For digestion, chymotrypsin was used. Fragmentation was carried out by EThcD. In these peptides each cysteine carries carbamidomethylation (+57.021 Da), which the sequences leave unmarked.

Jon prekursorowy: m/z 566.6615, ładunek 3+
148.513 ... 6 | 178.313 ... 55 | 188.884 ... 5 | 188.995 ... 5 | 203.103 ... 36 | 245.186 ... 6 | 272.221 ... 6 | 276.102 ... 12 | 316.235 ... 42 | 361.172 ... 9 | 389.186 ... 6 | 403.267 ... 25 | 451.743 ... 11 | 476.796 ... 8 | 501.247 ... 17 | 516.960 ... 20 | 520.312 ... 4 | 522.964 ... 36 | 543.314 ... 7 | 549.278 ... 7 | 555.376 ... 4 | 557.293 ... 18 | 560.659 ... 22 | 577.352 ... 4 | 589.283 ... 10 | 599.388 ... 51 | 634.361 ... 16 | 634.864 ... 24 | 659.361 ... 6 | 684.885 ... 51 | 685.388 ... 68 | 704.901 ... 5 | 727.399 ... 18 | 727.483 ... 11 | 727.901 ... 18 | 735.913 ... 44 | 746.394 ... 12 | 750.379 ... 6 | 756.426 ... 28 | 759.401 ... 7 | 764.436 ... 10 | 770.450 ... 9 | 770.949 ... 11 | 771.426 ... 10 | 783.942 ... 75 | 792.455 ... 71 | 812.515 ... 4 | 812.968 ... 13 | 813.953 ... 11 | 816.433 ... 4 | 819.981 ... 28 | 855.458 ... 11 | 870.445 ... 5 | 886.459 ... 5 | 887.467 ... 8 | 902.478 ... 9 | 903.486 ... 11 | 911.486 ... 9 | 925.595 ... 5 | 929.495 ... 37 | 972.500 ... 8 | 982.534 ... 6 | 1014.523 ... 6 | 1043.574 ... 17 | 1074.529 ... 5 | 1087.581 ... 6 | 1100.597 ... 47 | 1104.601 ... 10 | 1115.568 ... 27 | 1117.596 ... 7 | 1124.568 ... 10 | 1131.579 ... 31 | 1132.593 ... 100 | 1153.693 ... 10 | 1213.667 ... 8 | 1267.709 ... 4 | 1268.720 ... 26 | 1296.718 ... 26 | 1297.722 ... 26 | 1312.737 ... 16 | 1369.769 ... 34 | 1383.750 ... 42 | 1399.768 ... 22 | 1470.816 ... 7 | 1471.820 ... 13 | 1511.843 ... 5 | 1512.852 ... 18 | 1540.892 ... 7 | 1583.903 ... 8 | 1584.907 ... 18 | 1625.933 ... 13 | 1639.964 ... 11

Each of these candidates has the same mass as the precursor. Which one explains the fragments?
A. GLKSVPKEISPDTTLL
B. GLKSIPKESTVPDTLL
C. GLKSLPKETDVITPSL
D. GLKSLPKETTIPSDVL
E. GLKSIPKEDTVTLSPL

GLKSVPKEISPDTTLL, candidate A. For the b, y, c and z ions, the match counts are 32 for A, 19 for B, 13 for C, 13 for D and 13 for E.

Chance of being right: 99%
Matched peaks:
245.19 y(2)
659.36 y(6)
746.39 y(7)
1213.67 y(11)
1312.74 y(12)
1399.77 y(13)
764.44 y(14) 2+
972.50 z(9)
1100.60 z(10)
1296.72 z(12)
1383.75 z(13)
1511.84 z(14)
756.43 z(14) 2+
812.97 z(15) 2+
476.80 b(9) 2+
520.31 b(10) 2+
727.40 b(14) 2+
783.94 b(15) 2+
316.24 c(3)
403.27 c(4)
599.39 c(6)
727.48 c(7)
1153.69 c(11)
577.35 c(11) 2+
1268.72 c(12)
634.86 c(12) 2+
1369.77 c(13)
685.39 c(13) 2+
1470.82 c(14)
735.91 c(14) 2+
1583.90 c(15)
792.46 c(15) 2+
1297.72 z(12)+H
1512.85 z(14)+H
1625.93 z(15)+H
1267.71 c(12)-H
560.66 prec-H2O 3+
203.10 internal-TT
727.90 b(14) 2+ iso1